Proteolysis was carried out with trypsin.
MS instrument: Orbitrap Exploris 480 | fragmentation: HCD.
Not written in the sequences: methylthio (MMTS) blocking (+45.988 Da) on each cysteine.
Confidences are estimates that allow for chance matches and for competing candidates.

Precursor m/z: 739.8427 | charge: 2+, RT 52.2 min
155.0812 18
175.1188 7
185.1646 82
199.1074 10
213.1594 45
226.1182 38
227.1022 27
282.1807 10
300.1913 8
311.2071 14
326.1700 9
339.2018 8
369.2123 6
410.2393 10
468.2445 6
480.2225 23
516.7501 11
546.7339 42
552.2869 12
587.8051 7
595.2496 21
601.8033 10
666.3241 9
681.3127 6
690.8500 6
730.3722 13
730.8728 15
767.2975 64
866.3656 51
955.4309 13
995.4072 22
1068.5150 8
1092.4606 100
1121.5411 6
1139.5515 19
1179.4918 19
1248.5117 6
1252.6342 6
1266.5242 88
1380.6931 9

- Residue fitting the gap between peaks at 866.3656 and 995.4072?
  Here the gap is 129.0416, a match for glutamate (E) with its residue mass of 129.0426.

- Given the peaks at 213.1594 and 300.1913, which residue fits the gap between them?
  A difference of 87.0319 is observed; it matches serine (S), residue mass 87.0320.

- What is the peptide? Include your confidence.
  LVSSPEVGDDSSMR, 0.99

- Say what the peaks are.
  [(175.1188, "y_1"), (185.1646, "a_2"), (199.1074, "PE-CO internal"), (213.1594, "b_2"), (227.1022, "PE internal"), (282.1807, "b_3-H2O"), (300.1913, "b_3"), (326.1700, "PEV internal"), (369.2123, "b_4-H2O"), (480.2225, "y_4"), (546.7339, "y_10^2"), (595.2496, "y_5"), (767.2975, "y_7"), (866.3656, "y_8"), (995.4072, "y_9"), (1092.4606, "y_10"), (1179.4918, "y_11"), (1248.5117, "y_12-H2O"), (1266.5242, "y_12")]

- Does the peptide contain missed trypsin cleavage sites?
  Zero missed sites.

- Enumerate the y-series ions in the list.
  y1, y4, y5, y7, y8, y9, y10, y11 and y12.

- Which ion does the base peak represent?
  You are looking at y_10 at m/z 1092.4606, which corresponds to the last 10 residues (PEVGDDSSMR), charge 1+.